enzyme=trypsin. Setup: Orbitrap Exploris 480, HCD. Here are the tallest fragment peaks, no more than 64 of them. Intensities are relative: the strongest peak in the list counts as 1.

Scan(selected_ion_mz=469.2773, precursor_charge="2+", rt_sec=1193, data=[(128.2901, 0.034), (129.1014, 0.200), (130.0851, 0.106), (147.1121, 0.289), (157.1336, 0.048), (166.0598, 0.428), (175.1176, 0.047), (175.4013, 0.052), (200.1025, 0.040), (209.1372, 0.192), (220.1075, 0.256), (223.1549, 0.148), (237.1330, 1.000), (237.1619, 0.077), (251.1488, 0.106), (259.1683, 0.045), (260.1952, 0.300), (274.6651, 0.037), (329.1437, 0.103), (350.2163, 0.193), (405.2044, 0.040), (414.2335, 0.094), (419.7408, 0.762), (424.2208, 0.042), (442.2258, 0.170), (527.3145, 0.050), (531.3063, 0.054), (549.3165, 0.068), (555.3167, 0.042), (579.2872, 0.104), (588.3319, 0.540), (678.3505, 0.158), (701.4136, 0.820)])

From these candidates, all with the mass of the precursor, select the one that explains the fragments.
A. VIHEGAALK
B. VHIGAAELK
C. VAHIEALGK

VHIGAAELK, labeled B.

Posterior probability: 99%
Ions assigned: 129.1014 y1-H2O | 130.0851 y1-NH3 | 147.1121 y1 | 200.1025 internal GAA | 209.1372 a2 | 223.1549 internal HI-CO | 237.1330 b2 | 251.1488 internal HI | 260.1952 y2 | 329.1437 internal GAAE | 350.2163 b3 | 419.7408 y8++ | 531.3063 y5 | 549.3165 b6 | 588.3319 y6 | 678.3505 b7 | 701.4136 y7